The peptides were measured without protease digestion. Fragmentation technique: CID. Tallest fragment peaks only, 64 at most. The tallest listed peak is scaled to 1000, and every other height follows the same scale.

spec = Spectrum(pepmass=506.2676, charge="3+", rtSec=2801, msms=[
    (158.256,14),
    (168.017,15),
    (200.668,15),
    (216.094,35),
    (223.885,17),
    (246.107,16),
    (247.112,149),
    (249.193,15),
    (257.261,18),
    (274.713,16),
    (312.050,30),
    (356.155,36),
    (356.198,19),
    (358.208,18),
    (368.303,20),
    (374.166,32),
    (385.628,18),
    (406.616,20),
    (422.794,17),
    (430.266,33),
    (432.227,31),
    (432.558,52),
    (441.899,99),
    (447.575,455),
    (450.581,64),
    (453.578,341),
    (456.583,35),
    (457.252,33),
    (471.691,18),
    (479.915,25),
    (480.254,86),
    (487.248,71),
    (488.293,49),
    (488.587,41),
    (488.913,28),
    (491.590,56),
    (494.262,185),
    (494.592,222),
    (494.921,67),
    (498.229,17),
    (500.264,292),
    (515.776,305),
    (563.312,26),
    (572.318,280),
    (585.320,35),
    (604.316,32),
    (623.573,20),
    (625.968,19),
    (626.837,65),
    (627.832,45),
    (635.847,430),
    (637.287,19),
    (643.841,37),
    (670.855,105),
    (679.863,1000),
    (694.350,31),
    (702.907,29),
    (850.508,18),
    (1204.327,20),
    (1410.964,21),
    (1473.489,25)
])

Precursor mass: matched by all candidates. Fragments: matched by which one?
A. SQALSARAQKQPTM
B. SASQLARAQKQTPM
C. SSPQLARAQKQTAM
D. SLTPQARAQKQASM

B: SASQLARAQKQTPM.

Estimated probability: 99%
Peak annotations:
679.863 y12 2+
635.847 b12 2+
453.578 y12 3+
515.776 y9 2+
500.264 parent-H2O 3+
572.318 y10 2+
247.112 y2
670.855 y12-H2O 2+
480.254 y8 2+
487.248 b5
626.837 b12-H2O 2+
627.832 y11-NH3 2+
356.155 b4-H2O
585.320 b11 2+
457.252 b9 2+
604.316 y5
374.166 b4
563.312 y10-H2O 2+
358.208 internal KQT
246.107 b3